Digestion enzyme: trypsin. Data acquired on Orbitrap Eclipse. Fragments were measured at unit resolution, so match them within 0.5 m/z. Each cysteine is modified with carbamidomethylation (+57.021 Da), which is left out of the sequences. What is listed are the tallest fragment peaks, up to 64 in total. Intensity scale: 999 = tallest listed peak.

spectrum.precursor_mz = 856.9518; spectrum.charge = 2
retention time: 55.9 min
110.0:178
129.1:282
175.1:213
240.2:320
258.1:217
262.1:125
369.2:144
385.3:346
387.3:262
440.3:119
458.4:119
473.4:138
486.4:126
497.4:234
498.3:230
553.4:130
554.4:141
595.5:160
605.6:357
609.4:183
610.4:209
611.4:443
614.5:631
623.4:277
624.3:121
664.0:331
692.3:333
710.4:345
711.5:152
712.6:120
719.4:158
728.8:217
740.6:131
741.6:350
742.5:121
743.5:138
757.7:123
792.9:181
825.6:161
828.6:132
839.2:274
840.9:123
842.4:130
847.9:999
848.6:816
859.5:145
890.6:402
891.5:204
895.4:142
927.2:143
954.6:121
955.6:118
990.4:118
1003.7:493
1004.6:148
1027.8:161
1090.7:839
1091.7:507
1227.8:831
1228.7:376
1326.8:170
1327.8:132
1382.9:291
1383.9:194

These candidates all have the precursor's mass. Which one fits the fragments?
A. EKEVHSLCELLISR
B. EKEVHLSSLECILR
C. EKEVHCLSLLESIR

A - EKEVHSLCELLISR. Matched b and y ions: 16 for A, 13 for B and 13 for C.

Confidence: 99%
Peak annotations: 110.0 = imm. H, 175.1 = y1, 240.2 = b2-18, 258.1 = b2, 262.1 = y2, 369.2 = b3-18, 387.3 = b3, 458.4 = a4, 486.4 = b4, 595.5 = a5, 614.5 = y10^2+, 623.4 = b5, 624.3 = b5 isotope, 664.0 = y11^2+, 710.4 = b6, 711.5 = b6 isotope, 847.9 = prec-18^2+, 890.6 = y7, 891.5 = y7 isotope, 1003.7 = y8, 1004.6 = y8 isotope, 1090.7 = y9, 1091.7 = y9 isotope, 1227.8 = y10, 1228.7 = y10 isotope, 1326.8 = y11, 1327.8 = y11 isotope